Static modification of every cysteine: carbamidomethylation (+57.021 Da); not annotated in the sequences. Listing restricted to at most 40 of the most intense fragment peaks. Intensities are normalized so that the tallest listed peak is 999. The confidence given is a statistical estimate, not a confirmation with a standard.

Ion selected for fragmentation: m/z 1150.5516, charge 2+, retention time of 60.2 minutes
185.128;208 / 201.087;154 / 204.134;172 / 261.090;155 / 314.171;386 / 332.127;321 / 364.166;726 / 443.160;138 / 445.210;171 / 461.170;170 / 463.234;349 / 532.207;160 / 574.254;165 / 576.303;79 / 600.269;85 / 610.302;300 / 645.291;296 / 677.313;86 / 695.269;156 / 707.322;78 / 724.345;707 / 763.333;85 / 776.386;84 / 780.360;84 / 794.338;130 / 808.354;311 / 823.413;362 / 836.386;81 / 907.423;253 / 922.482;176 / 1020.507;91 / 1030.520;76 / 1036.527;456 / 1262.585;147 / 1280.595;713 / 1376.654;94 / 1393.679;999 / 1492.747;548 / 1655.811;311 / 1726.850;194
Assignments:
ion	m/z
b2	185.13
AE internal	201.09
y2	204.13
EM internal	261.09
b3	314.17
AEM internal	332.13
y3	364.17
b4	445.21
AEME internal	461.17
y4	463.23
b5	574.25
y5	610.30
b6	645.29
y6-17	707.32
y6	724.35
a7	780.36
b7	808.35
y7	823.41
b8	907.42
y8	922.48
b9	1020.51
y9	1036.53
y11-18	1262.59
y11	1280.60
y12-17	1376.65
y12	1393.68
y13	1492.75
y14	1655.81
y15	1726.85
Suggested sequence: LAEMEAYVLEN(+0.98)NVVNFVCGK
Chance of being right: 90%
Alternative assignments: LAEMEAYVLENN(+0.98)VVNFVCGK (5%)
Modifications: deamidation on N11; Formula: C101H158N24O33S2; Calculated monoisotopic mass: 2299.0865 Da; Precursor error: +1.0 ppm; Matched intensity: 89%; Backbone bonds with an ion: 16 of 19; Source protein: Trigger factor (tig, Q0KBK5); Taxon: Cupriavidus necator; Precursor neutral mass: 2299.089 Da

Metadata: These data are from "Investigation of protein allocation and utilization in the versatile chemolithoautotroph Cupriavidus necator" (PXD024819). The sample is from Cupriavidus necator H16. Experimental condition: strain: H16 (DSM 428); genome: GCA_000009285.2; material: whole cells; setting: chemostat steady state; medium: minimal medium, ammonium limitation (fructose carbon source); dilution rate: 0.20 per hour. The sample was digested using trypsin. Instrument: Q Exactive HF (fragmentation by HCD).